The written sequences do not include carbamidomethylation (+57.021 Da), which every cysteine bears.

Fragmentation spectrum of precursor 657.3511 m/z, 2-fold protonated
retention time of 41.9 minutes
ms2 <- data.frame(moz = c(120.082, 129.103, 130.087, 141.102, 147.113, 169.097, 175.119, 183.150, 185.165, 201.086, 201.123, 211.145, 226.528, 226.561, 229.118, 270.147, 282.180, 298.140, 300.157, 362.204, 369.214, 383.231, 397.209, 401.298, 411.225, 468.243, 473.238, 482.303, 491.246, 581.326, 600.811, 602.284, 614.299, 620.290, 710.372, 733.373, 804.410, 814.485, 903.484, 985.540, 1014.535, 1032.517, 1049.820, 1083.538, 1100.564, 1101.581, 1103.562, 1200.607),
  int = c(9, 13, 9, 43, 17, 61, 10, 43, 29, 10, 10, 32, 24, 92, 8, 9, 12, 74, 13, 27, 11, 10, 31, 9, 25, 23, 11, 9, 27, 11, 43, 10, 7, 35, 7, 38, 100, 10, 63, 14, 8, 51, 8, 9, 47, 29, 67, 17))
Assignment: LPAEVAIEENTK
How sure: 99%
Next best: none close
Mods: none
Molecular formula: C57H96N14O21
Precursor error: +0.2 ppm
Intensity explained: 73%
Measured neutral mass: 1312.688 Da
Peak identities: y1+ 147.113 | y3+ 362.204 | y4+ 491.246 | y5+ 620.290 | y6+ 733.373 | y7+ 804.410 | y8+ 903.484 | y9+ 1032.517 | y10+ 1103.562 | y11+ 1200.607 | y11++ 600.811 | b2+ 211.145 | b3+ 282.180 | b4+ 411.225 | b6+ 581.326 | y1-H2O+ 129.103 | y1-NH3+ 130.087 | y4-H2O+ 473.238 | y5-H2O+ 602.284 | a2+ 183.150 | a4+ 383.231 | internal PA-CO 141.102 | internal PA 169.097 | internal AE 201.086 | internal EV-CO 201.123 | internal EV 229.118 | internal PAE 298.140 | internal AEV 300.157 | internal PAEV 397.209 | internal PAEVA 468.243

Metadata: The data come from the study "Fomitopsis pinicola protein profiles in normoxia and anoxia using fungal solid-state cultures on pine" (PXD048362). Biological source: Fomitopsis pinicola. The digesting enzyme was trypsin. The measurements were made on Orbitrap Exploris 480.